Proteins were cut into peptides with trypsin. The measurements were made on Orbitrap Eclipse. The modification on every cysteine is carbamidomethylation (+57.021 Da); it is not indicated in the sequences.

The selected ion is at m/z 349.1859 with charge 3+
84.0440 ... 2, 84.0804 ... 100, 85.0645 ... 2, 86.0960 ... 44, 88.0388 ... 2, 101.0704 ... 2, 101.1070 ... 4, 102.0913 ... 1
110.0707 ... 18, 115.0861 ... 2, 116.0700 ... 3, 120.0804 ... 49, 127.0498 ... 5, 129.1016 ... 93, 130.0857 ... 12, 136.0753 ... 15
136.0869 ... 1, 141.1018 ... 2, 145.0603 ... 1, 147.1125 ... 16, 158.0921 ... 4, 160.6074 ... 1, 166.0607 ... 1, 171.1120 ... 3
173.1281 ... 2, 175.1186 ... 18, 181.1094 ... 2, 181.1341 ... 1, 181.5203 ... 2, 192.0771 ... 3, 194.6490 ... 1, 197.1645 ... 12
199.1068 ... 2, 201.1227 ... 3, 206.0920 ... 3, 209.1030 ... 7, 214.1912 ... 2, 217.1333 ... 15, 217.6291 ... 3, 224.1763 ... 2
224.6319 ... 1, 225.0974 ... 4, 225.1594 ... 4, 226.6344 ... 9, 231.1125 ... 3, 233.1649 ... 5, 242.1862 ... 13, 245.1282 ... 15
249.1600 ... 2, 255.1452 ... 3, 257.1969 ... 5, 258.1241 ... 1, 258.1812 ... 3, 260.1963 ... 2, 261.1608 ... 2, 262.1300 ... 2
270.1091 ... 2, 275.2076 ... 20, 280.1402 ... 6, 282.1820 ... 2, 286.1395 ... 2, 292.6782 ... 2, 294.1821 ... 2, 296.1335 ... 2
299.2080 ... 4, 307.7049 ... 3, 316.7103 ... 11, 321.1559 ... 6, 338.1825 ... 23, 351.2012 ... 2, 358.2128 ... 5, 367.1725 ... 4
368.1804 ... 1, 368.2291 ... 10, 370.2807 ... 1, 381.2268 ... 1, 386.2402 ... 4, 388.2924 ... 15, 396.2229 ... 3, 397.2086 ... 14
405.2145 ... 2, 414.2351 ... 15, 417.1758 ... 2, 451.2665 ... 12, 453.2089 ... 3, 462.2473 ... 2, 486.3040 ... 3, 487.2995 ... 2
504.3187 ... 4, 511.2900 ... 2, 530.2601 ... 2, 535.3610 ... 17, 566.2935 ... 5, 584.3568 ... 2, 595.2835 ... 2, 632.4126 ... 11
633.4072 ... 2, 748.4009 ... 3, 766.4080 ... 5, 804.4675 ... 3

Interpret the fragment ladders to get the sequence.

Converting the precursor at m/z 349.1859 (3+) to neutral mass gives 1044.536 Da.

y series | from C-terminus | start H2O + H+ (19.018):
y1 175.1186: +156.1008 = R
y2 338.1825: +163.0639 = Y
y3 451.2665: +113.0840 = L/I
y4 566.2935: +115.0270 = D
y6 766.4080: +200.1145 = a gap (could be L/I + S, or T + V, in either order)
From the last y ion to the whole peptide (MH+): 279.14 = a gap, left open

With a proton (1.007) as the starting point, the b ladder from the N-terminus reads:
b 280.1402: +279.1329 = a gap, left open
b 367.1725: +87.0323 = S
b 595.2835: +228.1110 = a gap (could be D + L/I, or E + V, or M + P, in either order)
Gap from the last b ion to MH+ - H2O: 432.25 = a gap, left open

Joining the ladders at b 367.1725 and y 566.2935: 113.08 = L/I

The steps fix [279.1329]SLDLYR, where a mass stands for residues that they leave open. Any L could be I.

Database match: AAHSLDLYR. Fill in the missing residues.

AAH accounts for the 279.1329 gap (calc. 279.133).
Whole peptide: calculated 1044.535 Da, measured 1044.536.

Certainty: almost certain
Peak assignments: immonium L/I = 86.0960, immonium D = 88.0388, immonium H = 110.0707, a2 = 115.0861, immonium Y = 136.0753, y1-NH3 = 158.0921, y1 = 175.1186, b3-H2O = 262.1300, b3 = 280.1402, int AHS = 296.1335, y2-NH3 = 321.1559, y2 = 338.1825, b4 = 367.1725, y3 = 451.2665, int HSLD = 453.2089, b5-H2O = 462.2473, y4 = 566.2935, b6 = 595.2835, y6-H2O = 748.4009, y6 = 766.4080
Another precursor seems to contribute: KIGDPFLKK [z=3] - y1 = 147.1125, b2 = 242.1862, y2 = 275.2076, b3 = 299.2080, y3 = 388.2924, b4 = 414.2351, b5 = 511.2900, y4 = 535.3610, y5 = 632.4126